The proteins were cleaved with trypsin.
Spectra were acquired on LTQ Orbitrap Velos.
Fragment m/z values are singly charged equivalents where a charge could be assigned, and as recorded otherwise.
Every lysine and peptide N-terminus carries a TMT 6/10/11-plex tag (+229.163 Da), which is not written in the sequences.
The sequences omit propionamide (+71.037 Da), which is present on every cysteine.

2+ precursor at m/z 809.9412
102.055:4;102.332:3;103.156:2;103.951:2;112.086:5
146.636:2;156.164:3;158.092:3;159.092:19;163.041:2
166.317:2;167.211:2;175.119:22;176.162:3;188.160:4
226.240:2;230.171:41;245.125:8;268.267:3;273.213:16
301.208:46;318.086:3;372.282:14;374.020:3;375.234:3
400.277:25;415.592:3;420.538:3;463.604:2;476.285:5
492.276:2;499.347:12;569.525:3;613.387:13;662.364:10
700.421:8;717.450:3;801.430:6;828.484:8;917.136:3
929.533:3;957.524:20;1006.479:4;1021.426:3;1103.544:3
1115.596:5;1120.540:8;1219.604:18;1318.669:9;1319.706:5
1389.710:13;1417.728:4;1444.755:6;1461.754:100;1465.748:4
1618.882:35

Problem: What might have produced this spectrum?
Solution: AVVNSQEWTLSR - 99%

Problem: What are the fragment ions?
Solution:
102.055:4 [Imm-E];102.332:3 [?];103.156:2 [?];103.951:2 [?];112.086:5 [Imm-R-NH3]
146.636:2 [?];156.164:3 [?];158.092:3 [y1-NH3];159.092:19 [Imm-W];163.041:2 [?]
166.317:2 [?];167.211:2 [?];175.119:22 [y1];176.162:3 [?];188.160:4 [?]
226.240:2 [?];230.171:41 [intact tag];245.125:8 [y2-NH3];268.267:3 [?];273.213:16 [a1]
301.208:46 [b1];318.086:3 [?];372.282:14 [a2];374.020:3 [?];375.234:3 [y3]
400.277:25 [b2];415.592:3 [?];420.538:3 [?];463.604:2 [?];476.285:5 [y4]
492.276:2 [?];499.347:12 [b3];569.525:3 [?];613.387:13 [b4];662.364:10 [y5]
700.421:8 [b5];717.450:3 [?];801.430:6 [p-NH3^2];828.484:8 [b6];917.136:3 [?]
929.533:3 [a7];957.524:20 [b7];1006.479:4 [y8];1021.426:3 [?];1103.544:3 [?]
1115.596:5 [?];1120.540:8 [y9];1219.604:18 [y10];1318.669:9 [y11];1319.706:5 [?]
1389.710:13 [?];1417.728:4 [?];1444.755:6 [b11];1461.754:100 [?];1465.748:4 [?]
1618.882:35 [p]

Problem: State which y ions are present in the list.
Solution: y1, y3, y4, y5, y8, y9, y10 and y11.

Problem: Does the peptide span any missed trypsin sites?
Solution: Missed cleavages: none.

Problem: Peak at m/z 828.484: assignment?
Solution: m/z 828.484 is assigned as b6, that is, the first 6 residues (AVVNSQ), charge 1+.

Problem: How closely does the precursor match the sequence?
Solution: Error +0.1 ppm vs. calculated m/z 809.9412.